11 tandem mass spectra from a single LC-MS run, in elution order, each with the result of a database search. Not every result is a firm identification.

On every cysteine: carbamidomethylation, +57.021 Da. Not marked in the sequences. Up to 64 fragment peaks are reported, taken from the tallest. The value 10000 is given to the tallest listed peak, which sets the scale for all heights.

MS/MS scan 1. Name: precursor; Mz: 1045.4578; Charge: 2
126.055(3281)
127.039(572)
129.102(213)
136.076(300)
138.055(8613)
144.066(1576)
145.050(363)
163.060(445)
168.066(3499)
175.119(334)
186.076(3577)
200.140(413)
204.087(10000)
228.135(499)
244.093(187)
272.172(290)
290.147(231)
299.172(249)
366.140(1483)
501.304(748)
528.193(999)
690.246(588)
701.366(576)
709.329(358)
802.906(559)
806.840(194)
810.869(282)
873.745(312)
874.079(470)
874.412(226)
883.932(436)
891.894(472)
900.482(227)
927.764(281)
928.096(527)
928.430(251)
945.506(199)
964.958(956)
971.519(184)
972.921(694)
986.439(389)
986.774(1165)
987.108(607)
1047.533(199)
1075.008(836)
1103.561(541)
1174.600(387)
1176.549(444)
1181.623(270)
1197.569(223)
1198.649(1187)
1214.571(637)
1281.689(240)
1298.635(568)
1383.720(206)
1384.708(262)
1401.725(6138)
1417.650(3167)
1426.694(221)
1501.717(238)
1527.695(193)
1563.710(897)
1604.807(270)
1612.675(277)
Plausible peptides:
#1 ENYAPSDSEDGYSENEKR: 60%
Fragment ions: 136.076 (immonium Y) | 175.119 (y1+) | 244.093 (b2+) | 806.840 (y14++) | 1612.675 (y14+)

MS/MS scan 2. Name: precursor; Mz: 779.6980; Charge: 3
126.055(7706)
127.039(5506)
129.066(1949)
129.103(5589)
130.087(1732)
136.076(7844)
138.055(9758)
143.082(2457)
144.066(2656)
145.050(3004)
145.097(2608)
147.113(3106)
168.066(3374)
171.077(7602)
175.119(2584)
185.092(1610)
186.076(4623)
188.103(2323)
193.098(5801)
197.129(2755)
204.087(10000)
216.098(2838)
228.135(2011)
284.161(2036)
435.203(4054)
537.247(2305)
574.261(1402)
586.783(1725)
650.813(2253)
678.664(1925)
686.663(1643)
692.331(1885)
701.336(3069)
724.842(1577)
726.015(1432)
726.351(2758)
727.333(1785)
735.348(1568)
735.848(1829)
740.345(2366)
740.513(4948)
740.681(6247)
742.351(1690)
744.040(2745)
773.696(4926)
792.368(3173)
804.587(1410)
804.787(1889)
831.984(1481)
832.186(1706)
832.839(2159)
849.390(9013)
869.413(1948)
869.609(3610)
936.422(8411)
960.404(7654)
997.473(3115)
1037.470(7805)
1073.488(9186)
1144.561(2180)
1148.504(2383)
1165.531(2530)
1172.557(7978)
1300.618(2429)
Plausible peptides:
#1 NTNTDREEIVQTSGGSNVCQK: 99%
Fragment ions: 129.103 (y1-H2O+) | 130.087 (y1-NH3+) | 147.113 (y1+) | 188.103 (a2+) | 216.098 (b2+) | 228.135 (int. VQ) | 435.203 (y3+) | 537.247 (b9++) | 574.261 (y11-H2O++) | 586.783 (b10++) | 650.813 (b11++) | 692.331 (b12-H2O++) | 701.336 (b12++) | 735.348 (y6+) | 735.848 (b13-H2O++) | 773.696 (prec-H2O+++) | 792.368 (y7+) | 849.390 (y8+) | 936.422 (y9+) | 960.404 (b8+) | 1037.470 (y10+) | 1073.488 (b9+) | 1144.561 (a10+) | 1148.504 (y11-NH3+) | 1165.531 (y11+) | 1172.557 (b10+) | 1300.618 (b11+)

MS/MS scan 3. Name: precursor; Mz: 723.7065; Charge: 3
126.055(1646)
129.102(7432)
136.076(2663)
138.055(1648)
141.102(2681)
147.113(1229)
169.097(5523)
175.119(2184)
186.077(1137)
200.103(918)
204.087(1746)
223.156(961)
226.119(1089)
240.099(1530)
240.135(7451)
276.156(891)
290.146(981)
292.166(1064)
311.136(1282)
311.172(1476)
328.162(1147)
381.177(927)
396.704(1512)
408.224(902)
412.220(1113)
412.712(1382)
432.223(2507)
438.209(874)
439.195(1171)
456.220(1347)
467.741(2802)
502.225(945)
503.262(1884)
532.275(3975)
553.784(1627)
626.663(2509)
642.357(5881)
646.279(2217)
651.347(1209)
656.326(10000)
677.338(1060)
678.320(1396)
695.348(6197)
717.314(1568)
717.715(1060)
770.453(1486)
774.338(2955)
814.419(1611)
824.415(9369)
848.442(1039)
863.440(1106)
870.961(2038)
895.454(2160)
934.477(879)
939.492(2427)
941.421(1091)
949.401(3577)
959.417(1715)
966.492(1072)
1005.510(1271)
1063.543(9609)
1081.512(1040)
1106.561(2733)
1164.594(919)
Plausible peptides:
#1 YKHIEEEIDNKKPELQR: 90%
Fragment ions: 136.076 (immonium Y) | 175.119 (y1+) | 292.166 (b2+) | 456.220 (b7-H2O++) | 626.663 (y15+++) | 642.357 (y5+) | 717.715 (prec-H2O+++) | 770.453 (y6+) | 814.419 (y13++) | 870.961 (y14++) | 939.492 (y15++)

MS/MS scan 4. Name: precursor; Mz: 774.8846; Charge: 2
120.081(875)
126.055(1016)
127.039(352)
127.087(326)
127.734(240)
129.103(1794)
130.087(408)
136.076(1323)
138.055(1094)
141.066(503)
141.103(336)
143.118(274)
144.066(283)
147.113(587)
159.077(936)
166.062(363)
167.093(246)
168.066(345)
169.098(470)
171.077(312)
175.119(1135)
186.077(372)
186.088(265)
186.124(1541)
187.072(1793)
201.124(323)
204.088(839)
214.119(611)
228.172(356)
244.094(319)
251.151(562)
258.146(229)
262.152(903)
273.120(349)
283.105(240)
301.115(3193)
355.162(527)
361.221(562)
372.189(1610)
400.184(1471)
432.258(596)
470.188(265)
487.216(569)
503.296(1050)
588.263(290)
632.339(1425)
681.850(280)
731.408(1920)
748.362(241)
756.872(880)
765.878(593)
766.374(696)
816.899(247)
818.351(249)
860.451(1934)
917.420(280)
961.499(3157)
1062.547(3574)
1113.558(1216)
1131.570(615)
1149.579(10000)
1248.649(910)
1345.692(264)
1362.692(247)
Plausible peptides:
#1 GENVSTTEVEAAVSR: 99%
Fragment ions: 159.077 (a2+) | 175.119 (y1+) | 186.124 (int. NV-CO) | 187.072 (b2+) | 214.119 (int. NV) | 244.094 (int. EN) | 258.146 (int. AVS) | 262.152 (y2+) | 273.120 (a3+) | 283.105 (b3-H2O+) | 301.115 (b3+) | 361.221 (y3+) | 372.189 (a4+) | 400.184 (b4+) | 432.258 (y4+) | 470.188 (b5-NH3+) | 487.216 (b5+) | 503.296 (y5+) | 588.263 (b6+) | 632.339 (y6+) | 681.850 (y13++) | 731.408 (y7+) | 765.878 (prec-H2O++) | 766.374 (prec-NH3++) | 818.351 (b8+) | 860.451 (y8+) | 917.420 (b9+) | 961.499 (y9+) | 1062.547 (y10+) | 1131.570 (y11-H2O+) | 1149.579 (y11+) | 1248.649 (y12+) | 1362.692 (y13+)

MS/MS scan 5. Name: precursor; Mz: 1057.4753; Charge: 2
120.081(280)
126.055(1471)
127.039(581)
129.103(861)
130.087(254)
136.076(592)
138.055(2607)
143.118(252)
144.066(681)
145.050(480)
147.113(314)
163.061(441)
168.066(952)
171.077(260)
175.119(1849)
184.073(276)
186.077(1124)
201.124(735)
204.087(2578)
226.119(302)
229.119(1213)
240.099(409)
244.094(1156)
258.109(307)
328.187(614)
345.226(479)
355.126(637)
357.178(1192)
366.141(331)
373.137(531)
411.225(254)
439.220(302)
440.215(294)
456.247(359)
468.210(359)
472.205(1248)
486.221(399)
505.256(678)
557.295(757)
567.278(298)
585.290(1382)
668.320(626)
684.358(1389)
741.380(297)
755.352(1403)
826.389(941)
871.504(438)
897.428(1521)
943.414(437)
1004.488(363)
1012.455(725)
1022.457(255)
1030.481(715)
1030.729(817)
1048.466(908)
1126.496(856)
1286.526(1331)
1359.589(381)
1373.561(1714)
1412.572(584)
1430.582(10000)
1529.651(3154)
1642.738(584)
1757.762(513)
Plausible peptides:
#1 VEQDLVGSCNDAASYCGIR: 99%
Fragment ions: 136.076 (immonium Y) | 175.119 (y1+) | 201.124 (a2+) | 229.119 (b2+) | 240.099 (int. EQ-H2O) | 244.094 (int. QD) | 258.109 (int. EQ) | 328.187 (int. DLV) | 345.226 (y3+) | 355.126 (int. EQD-H2O) | 357.178 (b3+) | 373.137 (int. EQD) | 456.247 (int. QDLV) | 472.205 (b4+) | 486.221 (int. EQDL) | 505.256 (y4+) | 557.295 (a5+) | 567.278 (b5-H2O+) | 585.290 (b5+) | 668.320 (y5+) | 684.358 (b6+) | 741.380 (b7+) | 755.352 (y6+) | 826.389 (y7+) | 897.428 (y8+) | 943.414 (y17++) | 1012.455 (y9+) | 1048.466 (prec-H2O++) | 1126.496 (y10+) | 1286.526 (y11+) | 1359.589 (b13+) | 1373.561 (y12+) | 1412.572 (y13-H2O+) | 1430.582 (y13+) | 1529.651 (y14+) | 1642.738 (y15+) | 1757.762 (y16+)

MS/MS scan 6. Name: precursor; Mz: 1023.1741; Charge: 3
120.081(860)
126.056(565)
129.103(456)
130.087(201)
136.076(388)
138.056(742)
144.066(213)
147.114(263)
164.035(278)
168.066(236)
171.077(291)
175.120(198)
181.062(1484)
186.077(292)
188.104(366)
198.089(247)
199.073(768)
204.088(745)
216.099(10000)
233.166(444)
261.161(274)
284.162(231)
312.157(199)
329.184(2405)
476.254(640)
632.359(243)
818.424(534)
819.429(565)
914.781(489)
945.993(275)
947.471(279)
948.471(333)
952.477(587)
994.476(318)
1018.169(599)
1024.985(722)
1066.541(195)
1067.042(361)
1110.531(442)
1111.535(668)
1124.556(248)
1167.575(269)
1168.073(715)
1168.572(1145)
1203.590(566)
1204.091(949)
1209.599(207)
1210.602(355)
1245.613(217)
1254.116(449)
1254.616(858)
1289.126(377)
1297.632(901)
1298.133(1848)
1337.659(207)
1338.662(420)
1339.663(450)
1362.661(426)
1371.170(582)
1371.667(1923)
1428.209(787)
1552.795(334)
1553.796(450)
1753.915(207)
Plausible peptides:
#1 SQIFSTASDNQHTVTIQVYEGERPMTK: 90%
Fragment ions: 120.081 (immonium F) | 129.103 (y1-H2O+) | 130.087 (y1-NH3+) | 136.076 (immonium Y) | 147.114 (y1+) | 188.104 (a2+) | 198.089 (b2-H2O+) | 199.073 (b2-NH3+) | 216.099 (b2+) | 233.166 (int. IF-CO) | 261.161 (int. IF) | 312.157 (b3-NH3+) | 329.184 (b3+) | 476.254 (b4+) | 632.359 (y5+) | 818.424 (y7+) | 819.429 (y7+ isotope) | 947.471 (y8+) | 948.471 (y8+ isotope) | 1110.531 (y9+) | 1209.599 (y10+) | 1337.659 (y11+)

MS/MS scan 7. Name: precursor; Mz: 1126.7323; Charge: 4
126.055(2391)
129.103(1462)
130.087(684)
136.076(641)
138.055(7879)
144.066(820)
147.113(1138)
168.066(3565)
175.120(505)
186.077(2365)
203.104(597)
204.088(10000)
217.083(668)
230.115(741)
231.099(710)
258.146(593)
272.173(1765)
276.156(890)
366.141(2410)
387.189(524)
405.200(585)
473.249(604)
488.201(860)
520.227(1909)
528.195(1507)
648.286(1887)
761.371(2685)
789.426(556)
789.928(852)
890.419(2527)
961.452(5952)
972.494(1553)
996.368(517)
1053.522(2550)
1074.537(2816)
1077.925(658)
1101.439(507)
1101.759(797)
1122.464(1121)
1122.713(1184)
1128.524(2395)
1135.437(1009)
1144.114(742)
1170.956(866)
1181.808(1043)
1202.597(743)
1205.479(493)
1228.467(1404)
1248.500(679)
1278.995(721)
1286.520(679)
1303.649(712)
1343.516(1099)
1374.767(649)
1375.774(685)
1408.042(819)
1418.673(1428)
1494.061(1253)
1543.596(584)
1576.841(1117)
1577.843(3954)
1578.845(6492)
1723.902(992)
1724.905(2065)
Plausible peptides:
#1 KDDEPQTNDENEEHETNEDADTEEGDVDTQIAELQDEEK: 99%
Fragment ions: 129.103 (y1-H2O+) | 130.087 (y1-NH3+) | 147.113 (y1+) | 203.104 (y3++) | 258.146 (y2-H2O+) | 276.156 (y2+) | 387.189 (y3-H2O+) | 405.200 (y3+) | 488.201 (b4+) | 520.227 (y4+) | 648.286 (y5+) | 761.371 (y6+) | 890.419 (y7+) | 961.452 (y8+) | 996.368 (b26+++) | 1074.537 (y9+) | 1077.925 (b18++) | 1122.464 (prec-NH3++++) | 1122.713 (prec-NH3++++ isotope) | 1135.437 (b19++) | 1144.114 (b30+++) | 1170.956 (b20++) | 1181.808 (b31+++) | 1202.597 (y10+) | 1205.479 (b32+++) | 1228.467 (b21++) | 1248.500 (b33+++) | 1278.995 (b22++) | 1286.520 (b11+) | 1303.649 (y11+) | 1343.516 (b23++) | 1408.042 (b24++) | 1418.673 (y12+) | 1494.061 (b26++) | 1543.596 (b27++)

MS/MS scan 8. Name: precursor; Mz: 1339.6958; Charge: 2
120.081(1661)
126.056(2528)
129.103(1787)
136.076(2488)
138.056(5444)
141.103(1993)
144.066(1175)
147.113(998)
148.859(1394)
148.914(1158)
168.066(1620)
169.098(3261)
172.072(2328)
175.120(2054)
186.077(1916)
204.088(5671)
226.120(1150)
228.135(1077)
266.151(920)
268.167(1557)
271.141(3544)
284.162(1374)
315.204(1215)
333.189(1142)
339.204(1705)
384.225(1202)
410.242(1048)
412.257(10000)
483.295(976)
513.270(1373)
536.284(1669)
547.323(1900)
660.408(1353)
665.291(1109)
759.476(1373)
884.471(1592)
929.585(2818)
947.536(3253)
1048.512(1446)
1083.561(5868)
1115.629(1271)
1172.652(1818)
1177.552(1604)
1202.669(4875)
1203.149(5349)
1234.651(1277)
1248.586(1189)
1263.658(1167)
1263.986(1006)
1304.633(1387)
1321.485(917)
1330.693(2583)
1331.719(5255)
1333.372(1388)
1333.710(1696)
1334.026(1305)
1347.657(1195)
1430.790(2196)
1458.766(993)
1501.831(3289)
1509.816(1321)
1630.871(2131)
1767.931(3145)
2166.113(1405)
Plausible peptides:
#1 GNVLEPDSVHEAVEGTDAVVITLGTR: 99%
Fragment ions: 172.072 (b2+) | 175.120 (y1+) | 271.141 (b3+) | 333.189 (y3+) | 384.225 (b4+) | 513.270 (b5+) | 547.323 (y5+) | 660.408 (y6+) | 665.291 (int. PDSVHE) | 759.476 (y7+) | 884.471 (y17++) | 929.585 (y9+) | 1048.512 (b10+) | 1083.561 (y21++) | 1177.552 (b11+) | 1202.669 (y12+) | 1248.586 (b12+) | 1330.693 (prec-H2O++) | 1331.719 (y13+) | 1347.657 (b13+) | 1430.790 (y14+) | 1501.831 (y15+) | 1630.871 (y16+) | 1767.931 (y17+) | 2166.113 (y21+)

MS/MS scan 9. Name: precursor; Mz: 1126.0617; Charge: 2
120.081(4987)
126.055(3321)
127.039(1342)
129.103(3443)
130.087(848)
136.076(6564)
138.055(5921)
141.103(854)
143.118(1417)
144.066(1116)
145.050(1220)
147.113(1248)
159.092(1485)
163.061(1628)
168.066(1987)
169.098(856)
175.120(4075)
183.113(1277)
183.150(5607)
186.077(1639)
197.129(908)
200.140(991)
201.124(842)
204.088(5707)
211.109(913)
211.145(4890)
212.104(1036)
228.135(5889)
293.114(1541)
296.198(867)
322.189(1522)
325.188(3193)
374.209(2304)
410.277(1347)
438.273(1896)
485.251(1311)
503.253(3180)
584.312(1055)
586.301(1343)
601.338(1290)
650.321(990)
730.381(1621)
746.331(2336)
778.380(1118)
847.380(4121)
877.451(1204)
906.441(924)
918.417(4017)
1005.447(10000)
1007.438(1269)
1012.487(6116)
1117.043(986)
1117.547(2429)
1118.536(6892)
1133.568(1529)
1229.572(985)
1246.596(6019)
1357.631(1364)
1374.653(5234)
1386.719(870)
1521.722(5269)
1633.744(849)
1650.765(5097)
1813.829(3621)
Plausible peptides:
#1 LNPLYEFQQLSATCTYFR: 99%
Fragment ions: 120.081 (immonium F) | 136.076 (immonium Y) | 175.120 (y1+) | 183.113 (int. LS-H2O) | 183.150 (int. PL-CO) | 200.140 (a2+) | 201.124 (int. LS) | 211.109 (b2-NH3+) | 211.145 (int. PL) | 212.104 (int. NP) | 228.135 (b2+) | 293.114 (int. YE) | 322.189 (y2+) | 325.188 (b3+) | 374.209 (int. PLY) | 410.277 (a4+) | 438.273 (b4+) | 485.251 (y3+) | 503.253 (int. PLYE) | 584.312 (b5-NH3+) | 586.301 (y4+) | 601.338 (b5+) | 650.321 (int. PLYEF) | 730.381 (b6+) | 746.331 (y5+) | 778.380 (int. PLYEFQ) | 847.380 (y6+) | 877.451 (b7+) | 918.417 (y7+) | 1005.447 (y8+) | 1012.487 (y16++) | 1117.043 (prec-H2O++) | 1117.547 (prec-NH3++) | 1118.536 (y9+) | 1133.568 (b9+) | 1229.572 (y10-NH3+) | 1246.596 (y10+) | 1357.631 (y11-NH3+) | 1374.653 (y11+) | 1386.719 (b12-H2O+) | 1521.722 (y12+) | 1633.744 (y13-NH3+) | 1650.765 (y13+) | 1813.829 (y14+)

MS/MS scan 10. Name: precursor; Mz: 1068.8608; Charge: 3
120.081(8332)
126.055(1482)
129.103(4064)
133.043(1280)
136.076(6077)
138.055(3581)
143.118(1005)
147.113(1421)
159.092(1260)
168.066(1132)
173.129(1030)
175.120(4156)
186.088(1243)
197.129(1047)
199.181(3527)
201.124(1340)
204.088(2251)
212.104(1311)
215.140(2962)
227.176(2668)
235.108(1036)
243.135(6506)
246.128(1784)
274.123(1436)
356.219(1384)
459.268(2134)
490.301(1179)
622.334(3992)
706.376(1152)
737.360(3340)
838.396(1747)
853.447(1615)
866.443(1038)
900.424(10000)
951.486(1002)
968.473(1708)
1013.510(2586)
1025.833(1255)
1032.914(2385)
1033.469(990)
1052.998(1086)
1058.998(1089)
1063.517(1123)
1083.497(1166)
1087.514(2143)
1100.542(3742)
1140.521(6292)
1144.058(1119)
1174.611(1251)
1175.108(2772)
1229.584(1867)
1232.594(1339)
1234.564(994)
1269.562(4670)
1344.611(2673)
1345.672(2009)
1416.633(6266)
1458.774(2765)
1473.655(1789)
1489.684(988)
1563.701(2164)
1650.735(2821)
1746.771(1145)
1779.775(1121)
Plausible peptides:
#1 LLFSYVDGVHDVICLEDESIYDYGGAVR: 90%
Fragment ions: 120.081 (immonium F) | 133.043 (immonium C(cam)) | 136.076 (immonium Y) | 173.129 (int. SI-CO) | 175.120 (y1+) | 186.088 (int. GGA) | 199.181 (a2+) | 201.124 (int. SI) | 215.140 (int. LE-CO) | 227.176 (b2+) | 235.108 (int. FS) | 243.135 (int. LE) | 246.128 (int. IC-CO) | 274.123 (int. IC) | 459.268 (y5+) | 622.334 (y6+) | 737.360 (y7+) | 866.443 (b15++) | 900.424 (y8+) | 1013.510 (y9+) | 1052.998 (b18++) | 1087.514 (b19-H2O++) | 1100.542 (y10+) | 1144.058 (b20-H2O++) | 1229.584 (y11+) | 1344.611 (y12+) | 1345.672 (b12+) | 1458.774 (b13+) | 1473.655 (y13+) | 1489.684 (y26++) | 1746.771 (y15+)

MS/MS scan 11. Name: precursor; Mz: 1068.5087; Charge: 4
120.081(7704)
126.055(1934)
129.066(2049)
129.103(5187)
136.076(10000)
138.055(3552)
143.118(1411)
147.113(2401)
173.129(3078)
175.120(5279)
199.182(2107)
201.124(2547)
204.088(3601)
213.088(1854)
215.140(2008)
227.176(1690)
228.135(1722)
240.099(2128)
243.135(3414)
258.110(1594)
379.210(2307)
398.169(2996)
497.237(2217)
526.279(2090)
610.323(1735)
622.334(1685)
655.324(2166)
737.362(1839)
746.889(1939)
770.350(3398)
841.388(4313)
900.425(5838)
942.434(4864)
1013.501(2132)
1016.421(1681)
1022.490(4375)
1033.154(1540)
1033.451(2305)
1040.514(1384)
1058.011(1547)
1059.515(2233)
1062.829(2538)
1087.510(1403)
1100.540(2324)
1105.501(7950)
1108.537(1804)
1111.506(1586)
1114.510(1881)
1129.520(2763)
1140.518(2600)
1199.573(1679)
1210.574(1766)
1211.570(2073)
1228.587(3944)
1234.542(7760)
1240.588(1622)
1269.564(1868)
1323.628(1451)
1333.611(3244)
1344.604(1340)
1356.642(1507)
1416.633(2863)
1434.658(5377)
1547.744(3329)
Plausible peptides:
#1 TVGDNQDNTALVQQGSYTYTAPDGQVITVEYTADEFGFR: 99%
Fragment ions: 120.081 (immonium F) | 136.076 (immonium Y) | 173.129 (a2+) | 175.120 (y1+) | 201.124 (b2+) | 213.088 (int. PD) | 215.140 (int. IT) | 228.135 (int. VQ) | 379.210 (y3+) | 398.169 (int. PDGQ) | 497.237 (int. PDGQV) | 526.279 (y4+) | 610.323 (int. PDGQVI) | 655.324 (y5+) | 770.350 (y6+) | 841.388 (y7+) | 942.434 (y8+) | 1022.490 (y18++) | 1058.011 (y19++) | 1105.501 (y9+) | 1108.537 (y20++) | 1111.506 (b11-H2O+) | 1129.520 (b11+) | 1210.574 (b12-H2O+) | 1211.570 (b12-NH3+) | 1228.587 (b12+) | 1234.542 (y10+) | 1240.588 (y22++) | 1333.611 (y11+) | 1356.642 (b13+) | 1434.658 (y12+) | 1547.744 (y13+)

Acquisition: The sample derives from Bombyx mori. Sample details: extract: HILIC glycopeptide enrichment, trypsin in-solution digest. Enzyme used for proteolysis: trypsin. Instrument: Q Exactive HF, HCD.